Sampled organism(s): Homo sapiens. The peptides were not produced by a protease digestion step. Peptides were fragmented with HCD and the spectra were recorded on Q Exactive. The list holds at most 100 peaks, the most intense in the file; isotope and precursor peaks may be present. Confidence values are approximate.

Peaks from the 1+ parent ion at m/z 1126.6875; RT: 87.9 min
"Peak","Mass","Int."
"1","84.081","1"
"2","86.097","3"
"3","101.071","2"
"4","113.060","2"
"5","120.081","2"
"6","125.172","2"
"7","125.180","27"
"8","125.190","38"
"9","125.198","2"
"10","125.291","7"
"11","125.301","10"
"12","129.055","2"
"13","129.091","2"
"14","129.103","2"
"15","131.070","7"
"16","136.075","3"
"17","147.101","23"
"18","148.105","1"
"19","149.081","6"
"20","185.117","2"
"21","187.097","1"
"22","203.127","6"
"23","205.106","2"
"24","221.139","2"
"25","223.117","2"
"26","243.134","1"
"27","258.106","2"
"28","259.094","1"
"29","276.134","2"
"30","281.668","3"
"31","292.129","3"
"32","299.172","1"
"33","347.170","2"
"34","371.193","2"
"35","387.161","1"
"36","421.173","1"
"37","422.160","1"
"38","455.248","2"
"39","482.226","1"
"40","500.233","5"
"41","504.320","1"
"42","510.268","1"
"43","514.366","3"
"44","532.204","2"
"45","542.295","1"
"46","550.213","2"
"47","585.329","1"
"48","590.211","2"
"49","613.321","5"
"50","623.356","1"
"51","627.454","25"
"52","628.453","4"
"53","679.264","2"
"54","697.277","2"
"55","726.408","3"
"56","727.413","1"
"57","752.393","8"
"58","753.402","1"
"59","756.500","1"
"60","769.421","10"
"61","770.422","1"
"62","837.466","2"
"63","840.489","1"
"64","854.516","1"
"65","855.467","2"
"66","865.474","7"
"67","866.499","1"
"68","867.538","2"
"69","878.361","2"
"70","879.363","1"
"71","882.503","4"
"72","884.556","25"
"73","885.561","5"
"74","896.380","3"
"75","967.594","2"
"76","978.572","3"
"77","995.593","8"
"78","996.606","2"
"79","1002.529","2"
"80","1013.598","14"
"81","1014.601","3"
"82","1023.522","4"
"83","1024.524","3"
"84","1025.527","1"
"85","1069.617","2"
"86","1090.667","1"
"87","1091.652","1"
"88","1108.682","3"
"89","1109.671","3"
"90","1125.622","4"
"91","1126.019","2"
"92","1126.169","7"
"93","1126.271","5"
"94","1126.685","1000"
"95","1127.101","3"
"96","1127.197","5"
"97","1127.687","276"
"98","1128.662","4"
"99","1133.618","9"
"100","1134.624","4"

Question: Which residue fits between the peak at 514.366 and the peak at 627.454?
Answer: Between the peaks lies a gap of 113.088, matching leucine or isoleucine (L/I), for which the residue mass is 113.084.

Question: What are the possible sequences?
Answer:
#1 IEQEIRILL (confidence 99%)

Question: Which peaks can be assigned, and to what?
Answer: 514.37: y4 | 627.45: y5 | 756.50: y6 | 884.56: y7 | 1013.60: y8 | 243.13: b2 | 371.19: b3 | 500.23: b4 | 613.32: b5 | 769.42: b6 | 882.50: b7 | 995.59: b8 | 867.54: y7-NH3 | 482.23: b4-H2O | 752.39: b6-NH3 | 865.47: b7-NH3 | 585.33: a5 | 967.59: a8 | 1108.68: parent-H2O | 1126.69: parent | 86.10: imm L/I | 101.07: imm Q | 628.45: y5 13C | 753.40: b6-NH3 13C | 770.42: b6 13C | 885.56: y7 13C | 996.61: b8 13C | 1014.60: y8 13C | 1127.69: parent 13C

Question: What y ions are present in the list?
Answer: y4, y5, y6, y7 and y8.

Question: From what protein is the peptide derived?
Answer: ATP-dependent zinc metalloprotease YME1L1 (YME1L1, Q96TA2), residues 717 to 725.

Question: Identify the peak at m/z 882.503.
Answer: m/z 882.503 is identified as b7, representing the first 7 residues (IEQEIRI), charge 1+.

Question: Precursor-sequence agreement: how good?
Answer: By calculation the m/z is 1126.6830, which means an error of +4.0 ppm.